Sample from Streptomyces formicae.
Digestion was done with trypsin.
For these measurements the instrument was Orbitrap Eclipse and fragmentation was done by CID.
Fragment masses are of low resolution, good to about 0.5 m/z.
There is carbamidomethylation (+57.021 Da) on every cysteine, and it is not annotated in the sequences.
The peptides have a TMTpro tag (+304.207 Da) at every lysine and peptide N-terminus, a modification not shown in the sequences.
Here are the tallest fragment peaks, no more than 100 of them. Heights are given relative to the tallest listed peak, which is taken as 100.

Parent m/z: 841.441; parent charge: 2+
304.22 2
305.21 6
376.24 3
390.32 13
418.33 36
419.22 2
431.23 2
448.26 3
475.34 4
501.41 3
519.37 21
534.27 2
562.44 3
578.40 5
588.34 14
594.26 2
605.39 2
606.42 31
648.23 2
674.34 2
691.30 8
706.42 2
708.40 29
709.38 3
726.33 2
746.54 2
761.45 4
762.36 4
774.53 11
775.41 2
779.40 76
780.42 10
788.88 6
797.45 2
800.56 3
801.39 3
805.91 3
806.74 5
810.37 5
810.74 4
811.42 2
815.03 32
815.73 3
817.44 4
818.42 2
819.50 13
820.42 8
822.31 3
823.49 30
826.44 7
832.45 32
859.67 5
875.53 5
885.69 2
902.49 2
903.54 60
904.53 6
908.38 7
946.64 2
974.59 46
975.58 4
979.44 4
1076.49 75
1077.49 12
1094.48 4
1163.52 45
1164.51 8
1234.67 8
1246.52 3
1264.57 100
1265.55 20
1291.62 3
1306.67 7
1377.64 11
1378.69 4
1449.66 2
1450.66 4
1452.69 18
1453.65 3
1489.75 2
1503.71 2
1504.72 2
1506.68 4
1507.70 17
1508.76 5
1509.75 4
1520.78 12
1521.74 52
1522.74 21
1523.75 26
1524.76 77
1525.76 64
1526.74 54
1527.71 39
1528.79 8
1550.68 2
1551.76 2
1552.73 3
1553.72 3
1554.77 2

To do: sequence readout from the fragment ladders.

Taking the precursor at m/z 841.441 with its charge of 2+, we get a neutral mass of 1680.867 Da.

y ions: C-terminus first, starting mass water plus a proton (19.018):
y2 304.22: +285.20 = a gap (could be E + R, or V + W, in either order)
y4 448.26: +144.04 = a gap (could be G + S, in either order)
y6 708.40: +260.14 = a gap (could be E + M, or F + L/I, or L/I + M(+15.99), or P + Y, in either order)
y7 779.40: +71.00 = A
y8 908.38: +128.98 = E
y9 979.44: +71.06 = A
y10 1076.49: +97.05 = P
y11 1163.52: +87.03 = S
y12 1264.57: +101.05 = T
Last y ion to whole peptide (MH+): 417.30 = L/I with the terminal +304.21

b ions, from the N-terminus, starting at a proton (1.007):
b1 418.33: +417.32 = L/I with the terminal +304.21
b2 519.37: +101.04 = T
b3 606.42: +87.05 = S
b5 774.53: +168.11 = a gap (could be A + P, in either order)
b6 903.54: +129.01 = E
b7 974.59: +71.05 = A
b9 1234.67: +260.08 = a gap (could be E + M, or F + L/I, or L/I + M(+15.99), or P + Y, in either order)
b10 1291.62: +56.95 = G
b12 1507.70: +216.08 = a gap (could be D + T, or E + S, in either order)
The gap from the last b ion to the whole peptide (MH+, less water) is 156.16, which corresponds to R

Given the precursor mass, the b ion at 1291.62 and the y ion at 304.22 break bonds that are 87.04 apart: S
Given the precursor mass, the b ion at 1507.70 and the y ion at 304.22 break bonds that are 129.04 apart: E

The steps fix LTSPAEA<gap 260.08>GSER, where a mass stands for residues that they leave open. Each L may be isoleucine.

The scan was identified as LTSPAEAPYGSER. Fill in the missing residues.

- PY: calculated 260.116, observed 260.08
Peptide mass: 1680.864 Da (calculated).

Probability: 0.99
Fragment annotation: 304.22 is y2; 448.26 is y4; 708.40 is y6; 779.40 is y7; 908.38 is y8; 979.44 is y9; 1076.49 is y10; 1163.52 is y11; 1264.57 is y12; 418.33 is b1; 519.37 is b2; 606.42 is b3; 774.53 is b5; 903.54 is b6; 974.59 is b7; 1234.67 is b9; 1291.62 is b10; 1507.70 is b12; 431.23 is y4-NH3; 594.26 is y5-NH3; 691.30 is y6-NH3; 761.45 is y7-H2O; 762.36 is y7-NH3; 1246.52 is y12-H2O; 501.41 is b2-H2O; 588.34 is b3-H2O; 1489.75 is b12-H2O; 390.32 is a1; 578.40 is a3; 746.54 is a5; 875.53 is a6; 832.45 is prec-H2O++; 419.22 is b1 iso1; 709.38 is y6 iso1; 775.41 is b5 iso1; 780.42 is y7 iso1; 904.53 is b6 iso1; 975.58 is b7 iso1; 1077.49 is y10 iso1; 1164.51 is y11 iso1; 1265.55 is y12 iso1; 1508.76 is b12 iso1